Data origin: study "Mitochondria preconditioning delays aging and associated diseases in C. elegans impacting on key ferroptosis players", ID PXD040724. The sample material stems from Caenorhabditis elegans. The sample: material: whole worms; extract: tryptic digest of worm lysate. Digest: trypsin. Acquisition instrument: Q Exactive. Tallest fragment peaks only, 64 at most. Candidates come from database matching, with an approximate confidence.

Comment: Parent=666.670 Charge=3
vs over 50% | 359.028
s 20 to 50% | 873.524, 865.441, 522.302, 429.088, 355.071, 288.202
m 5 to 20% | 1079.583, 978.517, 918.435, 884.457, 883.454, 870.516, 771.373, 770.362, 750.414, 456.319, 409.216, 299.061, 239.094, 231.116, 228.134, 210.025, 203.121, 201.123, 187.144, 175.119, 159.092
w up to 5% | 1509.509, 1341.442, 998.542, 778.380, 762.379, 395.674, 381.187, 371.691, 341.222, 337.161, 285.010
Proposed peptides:
#1 MVVC[Carbamidomethyl]SQLTTLDDIIYAR, almost certain
Elemental formula: C86H144N22O28S2 | Theoretical neutral mass: 1996.9962 Da | Species: Caenorhabditis elegans | Observed mass: 1996.988 Da | Stretches of unproven order: M1-V2, V3-T8, D12-I13, Y15-A16
Fragment assignments: 175.119 (y1), 203.121 (a2), 231.116 (b2), 409.216 (y3), 522.302 (y4), 750.414 (y6), 865.441 (y7), 884.457 (y15 2+), 978.517 (y8), 1079.583 (y9)